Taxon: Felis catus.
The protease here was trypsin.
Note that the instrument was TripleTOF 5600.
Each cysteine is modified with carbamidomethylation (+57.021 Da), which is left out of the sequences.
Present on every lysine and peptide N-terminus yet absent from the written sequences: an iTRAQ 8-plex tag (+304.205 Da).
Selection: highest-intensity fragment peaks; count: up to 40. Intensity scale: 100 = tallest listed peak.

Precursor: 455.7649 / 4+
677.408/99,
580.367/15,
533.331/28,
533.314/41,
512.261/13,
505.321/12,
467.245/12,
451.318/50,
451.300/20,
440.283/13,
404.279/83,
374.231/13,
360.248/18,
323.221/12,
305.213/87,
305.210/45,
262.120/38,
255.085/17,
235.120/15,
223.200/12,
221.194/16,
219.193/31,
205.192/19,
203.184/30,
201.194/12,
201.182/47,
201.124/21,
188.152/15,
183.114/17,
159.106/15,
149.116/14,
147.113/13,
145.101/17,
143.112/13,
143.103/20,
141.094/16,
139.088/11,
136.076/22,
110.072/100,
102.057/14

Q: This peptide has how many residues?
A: It has 10 residues.

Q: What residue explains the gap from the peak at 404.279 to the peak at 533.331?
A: It works out to 129.052, which fits glutamate (E) (residue mass 129.043).

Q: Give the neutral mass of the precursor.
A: Mass (neutral) 1819.030 Da, computed as (m/z − 1.00728) × 4.

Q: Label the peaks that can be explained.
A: 110.07 = imm H | 305.21 = tag ion | 404.28 = b1 | 451.32 = y1 | 505.32 = a2 | 512.26 = internal FNLH | 533.33 = b2 | 580.37 = y2 | 677.41 = y3

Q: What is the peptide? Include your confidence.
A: VEVFNLHPEK, probability 0.98